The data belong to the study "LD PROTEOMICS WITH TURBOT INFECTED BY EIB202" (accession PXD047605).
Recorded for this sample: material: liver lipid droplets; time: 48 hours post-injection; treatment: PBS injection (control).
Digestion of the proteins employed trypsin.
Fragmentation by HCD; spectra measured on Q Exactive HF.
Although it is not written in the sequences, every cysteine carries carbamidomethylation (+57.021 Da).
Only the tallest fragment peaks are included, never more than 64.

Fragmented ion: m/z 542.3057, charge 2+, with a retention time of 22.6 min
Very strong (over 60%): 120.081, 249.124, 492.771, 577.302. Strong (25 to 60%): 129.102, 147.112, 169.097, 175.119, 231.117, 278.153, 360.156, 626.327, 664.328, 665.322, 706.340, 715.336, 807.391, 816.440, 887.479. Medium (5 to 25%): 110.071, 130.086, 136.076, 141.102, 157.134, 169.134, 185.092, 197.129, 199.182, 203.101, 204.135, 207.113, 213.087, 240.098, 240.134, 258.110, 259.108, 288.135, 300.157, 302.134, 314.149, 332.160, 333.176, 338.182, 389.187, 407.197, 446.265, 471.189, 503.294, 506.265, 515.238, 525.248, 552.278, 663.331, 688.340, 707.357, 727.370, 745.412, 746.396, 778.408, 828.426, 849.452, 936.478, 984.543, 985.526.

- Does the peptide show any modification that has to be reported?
  No, there is none to report.

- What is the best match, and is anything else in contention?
  VPAAGEIIEGK, 99%

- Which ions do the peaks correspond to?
  - 492.771: y10++
- 887.479: y9
- 129.102: y1-H2O
- 816.440: y8
- 147.112: y1
- 745.412: y7
- 204.135: y2
- 240.098: int(AGE-H2O)
- 197.129: b2
- 169.134: a2
- 446.265: y4
- 984.543: y10
- 130.086: y1-NH3
- 240.134: int(PAA)
- 258.110: int(AGE)
- 300.157: int(GEI)
- 333.176: y3
Probable second peptide in the scan: EFTEAVEMK [z=2] - y2 278.153, y3 407.197, y4 506.265, y5 577.302, y6 706.340, y7 807.391